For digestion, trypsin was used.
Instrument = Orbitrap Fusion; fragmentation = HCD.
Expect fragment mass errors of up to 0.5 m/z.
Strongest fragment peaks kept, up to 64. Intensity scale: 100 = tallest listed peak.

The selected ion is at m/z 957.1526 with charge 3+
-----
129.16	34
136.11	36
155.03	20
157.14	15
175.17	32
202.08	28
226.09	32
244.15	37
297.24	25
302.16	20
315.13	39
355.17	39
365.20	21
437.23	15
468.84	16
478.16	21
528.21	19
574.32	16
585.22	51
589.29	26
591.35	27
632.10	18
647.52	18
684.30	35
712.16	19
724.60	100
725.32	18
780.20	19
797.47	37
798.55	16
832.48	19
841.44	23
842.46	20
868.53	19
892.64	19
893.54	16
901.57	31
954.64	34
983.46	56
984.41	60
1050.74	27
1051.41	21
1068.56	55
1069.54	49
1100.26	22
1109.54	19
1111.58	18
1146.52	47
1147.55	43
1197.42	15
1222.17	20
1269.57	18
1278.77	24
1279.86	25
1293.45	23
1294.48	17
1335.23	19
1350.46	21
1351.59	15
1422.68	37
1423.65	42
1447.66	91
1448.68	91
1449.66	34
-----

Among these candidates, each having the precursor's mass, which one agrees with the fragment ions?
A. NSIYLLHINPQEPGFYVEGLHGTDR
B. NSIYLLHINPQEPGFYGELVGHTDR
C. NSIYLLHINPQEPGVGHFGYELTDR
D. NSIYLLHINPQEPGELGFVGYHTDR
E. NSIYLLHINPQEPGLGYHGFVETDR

NSIYLLHINPQEPGFYGELVGHTDR, option B. Counting the matched b and y ions gives 19 for A, 22 for B, 16 for C, 18 for D and 16 for E.

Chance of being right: 90%
Annotated peaks: Y immonium at 136.11 | y1-H2O at 157.14 | y1 at 175.17 | b2 at 202.08 | b3 at 315.13 | b4 at 478.16 | y4 at 528.21 | y5 at 585.22 | b5 at 591.35 | b11²⁺ or y11²⁺ at 647.52 | y6 at 684.30 | b12²⁺ at 712.16 | y13²⁺ at 724.60 | y7 at 797.47 | y7 iso1 at 798.55 | b7 at 841.44 | y16-H2O²⁺ at 892.64 | y16²⁺ at 901.57 | b8 at 954.64 | y9 at 983.46 | b9 at 1068.56 | y10 at 1146.52 | y22-NH3²⁺ or y22-H2O²⁺ at 1269.57 | y11 at 1293.45 | y11 iso1 at 1294.48 | b12 at 1422.68 | y13 at 1447.66 | y13 iso1 at 1448.68